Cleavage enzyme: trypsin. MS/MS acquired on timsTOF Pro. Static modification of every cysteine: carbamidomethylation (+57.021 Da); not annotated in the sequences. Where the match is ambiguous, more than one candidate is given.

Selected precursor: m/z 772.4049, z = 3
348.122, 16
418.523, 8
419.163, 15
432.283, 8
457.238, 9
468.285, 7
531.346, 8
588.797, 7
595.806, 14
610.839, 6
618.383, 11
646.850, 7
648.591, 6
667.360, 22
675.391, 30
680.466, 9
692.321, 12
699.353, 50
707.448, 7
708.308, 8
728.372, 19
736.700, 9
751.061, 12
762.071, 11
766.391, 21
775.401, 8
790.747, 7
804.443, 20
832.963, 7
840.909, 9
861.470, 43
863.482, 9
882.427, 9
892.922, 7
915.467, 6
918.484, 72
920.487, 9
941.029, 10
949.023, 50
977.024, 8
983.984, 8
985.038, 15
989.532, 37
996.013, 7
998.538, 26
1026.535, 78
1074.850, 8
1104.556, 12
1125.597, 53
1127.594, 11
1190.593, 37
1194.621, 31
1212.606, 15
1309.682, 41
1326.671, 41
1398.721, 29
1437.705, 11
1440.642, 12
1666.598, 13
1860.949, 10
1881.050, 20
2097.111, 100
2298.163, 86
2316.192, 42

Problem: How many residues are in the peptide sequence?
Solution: 23 amino acid residues.

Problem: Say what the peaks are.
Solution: 432.28 y4 | 531.35 y5 | 618.38 y6 | 675.39 y7 | 804.44 y8 | 861.47 y9 | 918.48 y10 | 989.53 y11 | 1190.59 y13 | 595.81 y13²⁺ | 949.02 y19²⁺ | 2097.11 y21 | 348.12 b3 | 419.16 b4 | 457.24 b8²⁺ | 1026.54 b9 | 1125.60 b10 | 1326.67 b12 | 699.35 b13²⁺ | 892.92 b18²⁺ | 1194.62 b11-H2O | 1309.68 b12-NH3 | 1437.71 b14-NH3 | 840.91 b17-NH3²⁺ | 998.54 a9 | 766.39 parent-H2O³⁺ | 707.45 int. PIRQIV

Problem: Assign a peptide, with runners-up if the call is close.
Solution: AM[Oxidation]EAPIRQIVSNAGGEGSVVVSK [99%]

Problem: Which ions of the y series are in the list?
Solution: y4, y5, y6, y7, y8, y9, y10, y11, y13, y19 and y21.

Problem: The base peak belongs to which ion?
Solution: m/z 2097.111 is y21: the last 21 residues (EAPIRQIVSNAGGEGSVVVSK), charge 1+.